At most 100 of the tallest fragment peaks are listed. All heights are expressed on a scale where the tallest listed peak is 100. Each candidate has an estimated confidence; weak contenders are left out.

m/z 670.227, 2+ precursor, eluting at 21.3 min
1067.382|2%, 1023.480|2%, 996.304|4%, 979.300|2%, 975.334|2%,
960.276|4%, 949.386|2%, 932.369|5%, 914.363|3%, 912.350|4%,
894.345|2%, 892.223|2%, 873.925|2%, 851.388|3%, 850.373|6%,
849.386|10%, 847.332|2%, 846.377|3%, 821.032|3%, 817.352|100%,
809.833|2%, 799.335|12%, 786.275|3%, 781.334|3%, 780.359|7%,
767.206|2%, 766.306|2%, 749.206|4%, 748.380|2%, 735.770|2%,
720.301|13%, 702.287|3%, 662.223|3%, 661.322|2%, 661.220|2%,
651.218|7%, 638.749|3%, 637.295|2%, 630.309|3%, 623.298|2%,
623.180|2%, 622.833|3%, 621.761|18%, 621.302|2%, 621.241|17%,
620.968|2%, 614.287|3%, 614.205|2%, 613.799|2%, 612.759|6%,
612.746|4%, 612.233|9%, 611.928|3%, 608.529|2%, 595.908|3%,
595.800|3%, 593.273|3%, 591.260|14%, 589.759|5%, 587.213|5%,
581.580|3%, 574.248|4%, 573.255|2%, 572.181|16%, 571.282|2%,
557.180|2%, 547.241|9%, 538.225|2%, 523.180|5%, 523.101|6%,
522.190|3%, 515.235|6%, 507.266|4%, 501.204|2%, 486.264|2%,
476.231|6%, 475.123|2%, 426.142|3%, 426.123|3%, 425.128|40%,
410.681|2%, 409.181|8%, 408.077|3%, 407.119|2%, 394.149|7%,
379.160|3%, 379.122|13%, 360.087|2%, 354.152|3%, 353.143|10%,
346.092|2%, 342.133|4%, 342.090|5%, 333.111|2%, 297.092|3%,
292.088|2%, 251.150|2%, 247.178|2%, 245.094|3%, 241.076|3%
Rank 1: (pyro)-QES(ph)DPEDDDVK, probability 0.99
PTMs: cyclisation to pyroglutamate on the N-terminus and phosphorylation on S3
Elemental formula: C50H75N12O29P
Calculated mass: 1338.4501 Da
Share of listed intensity explained: 49%
Cleavages seen: 6 of 10
Protein match: Pinin (PNN, Q9H307)
Taxon: Homo sapiens
Order not fixed by the main ion series: Q1-E2, D8-K11
Peak identities:
* 241.076 = b2
* 408.077 = b3
* 409.181 = y7^2+
* 425.128 = b4-98
* 476.231 = y4
* 501.204 = y9-98^2+
* 523.101 = b4
* 572.181 = int(PEDDD)
* 573.255 = y5-18
* 591.260 = y5
* 621.241 = p-98^2+
* 651.218 = b6-98
* 661.220 = p-18^2+
* 702.287 = y6-18
* 720.301 = y6
* 749.206 = b6
* 799.335 = y7-18
* 817.352 = y7
* 914.363 = y8-18
* 932.369 = y8
* 996.304 = b9-98

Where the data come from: The specimen is from Homo sapiens. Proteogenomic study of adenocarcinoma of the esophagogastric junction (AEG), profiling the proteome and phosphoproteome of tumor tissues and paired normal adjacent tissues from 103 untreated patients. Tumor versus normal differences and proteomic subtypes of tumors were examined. Enzymatic digestion was performed using trypsin. These spectra were measured on autoflex.